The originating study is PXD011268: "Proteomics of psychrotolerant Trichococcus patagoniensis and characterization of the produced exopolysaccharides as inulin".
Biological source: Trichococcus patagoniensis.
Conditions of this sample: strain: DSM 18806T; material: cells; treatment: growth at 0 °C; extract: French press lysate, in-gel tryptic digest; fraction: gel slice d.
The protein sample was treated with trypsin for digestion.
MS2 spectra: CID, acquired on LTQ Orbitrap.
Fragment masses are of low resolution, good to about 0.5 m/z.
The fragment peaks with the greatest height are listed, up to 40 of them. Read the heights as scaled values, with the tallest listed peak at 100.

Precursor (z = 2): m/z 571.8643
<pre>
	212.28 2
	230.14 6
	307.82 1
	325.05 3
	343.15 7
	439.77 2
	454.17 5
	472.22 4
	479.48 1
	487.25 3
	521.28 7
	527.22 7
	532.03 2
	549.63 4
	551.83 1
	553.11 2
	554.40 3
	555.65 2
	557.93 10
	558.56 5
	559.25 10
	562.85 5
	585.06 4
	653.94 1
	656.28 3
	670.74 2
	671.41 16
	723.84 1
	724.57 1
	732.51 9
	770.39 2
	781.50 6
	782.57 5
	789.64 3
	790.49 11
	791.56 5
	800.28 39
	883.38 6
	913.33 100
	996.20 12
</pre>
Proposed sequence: TKLEIANILK - 99%
Modified residues: none
Elemental formula: C52H95N13O15
Theoretical neutral mass: 1141.7071 Da
Error: +6.1 ppm
Organism: Trichococcus patagoniensis
Observed mass: 1141.714 Da
Order taken from the database: none
Annotated peaks: b2 (230.14), b3-H2O (325.05), b3 (343.15), b4-H2O (454.17), b4 (472.22), y4 (487.25), y9²⁺ (521.28), y5 (557.93), p-H2O²⁺ (562.85), b5 (585.06), b6 (656.28), y6 (671.41), b7 (770.39), y7 (800.28), b8 (883.38), y8 (913.33), b9 (996.20)